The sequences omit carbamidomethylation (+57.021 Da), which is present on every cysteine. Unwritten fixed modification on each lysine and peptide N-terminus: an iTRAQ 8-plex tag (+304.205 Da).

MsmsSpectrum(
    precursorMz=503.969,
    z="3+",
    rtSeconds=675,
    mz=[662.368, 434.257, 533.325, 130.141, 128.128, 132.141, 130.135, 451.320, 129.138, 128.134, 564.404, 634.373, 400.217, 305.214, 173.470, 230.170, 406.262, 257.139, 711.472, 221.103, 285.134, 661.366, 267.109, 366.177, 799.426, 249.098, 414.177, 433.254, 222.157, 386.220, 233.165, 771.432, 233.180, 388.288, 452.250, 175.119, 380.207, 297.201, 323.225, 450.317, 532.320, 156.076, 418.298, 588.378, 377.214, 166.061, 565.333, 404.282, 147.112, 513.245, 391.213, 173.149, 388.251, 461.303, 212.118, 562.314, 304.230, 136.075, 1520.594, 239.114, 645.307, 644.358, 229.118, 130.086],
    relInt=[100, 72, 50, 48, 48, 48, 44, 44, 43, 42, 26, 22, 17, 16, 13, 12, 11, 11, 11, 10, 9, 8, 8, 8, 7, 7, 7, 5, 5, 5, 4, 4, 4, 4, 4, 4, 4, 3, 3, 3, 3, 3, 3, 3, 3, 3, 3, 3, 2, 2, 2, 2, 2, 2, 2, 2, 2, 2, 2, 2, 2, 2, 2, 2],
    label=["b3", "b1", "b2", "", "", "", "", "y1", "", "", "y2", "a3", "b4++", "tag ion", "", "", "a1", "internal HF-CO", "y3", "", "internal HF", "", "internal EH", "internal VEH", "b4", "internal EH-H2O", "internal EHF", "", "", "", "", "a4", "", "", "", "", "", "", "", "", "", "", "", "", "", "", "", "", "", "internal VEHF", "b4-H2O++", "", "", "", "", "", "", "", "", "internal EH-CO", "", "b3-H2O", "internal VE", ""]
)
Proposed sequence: EVEHFIK
Certainty: 99%
Alternative assignments: none
PTMs: only the fixed ones
Elemental formula: C56[13C]14H112N16[15N]2O18
Theoretical neutral mass: 1508.8812 Da
Intensity explained: 52%
Species: Saccharomyces cerevisiae

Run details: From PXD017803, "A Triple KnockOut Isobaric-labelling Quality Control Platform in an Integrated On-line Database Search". The sample is from Saccharomyces cerevisiae. The proteins had been digested by trypsin. Ions fragmented via HCD.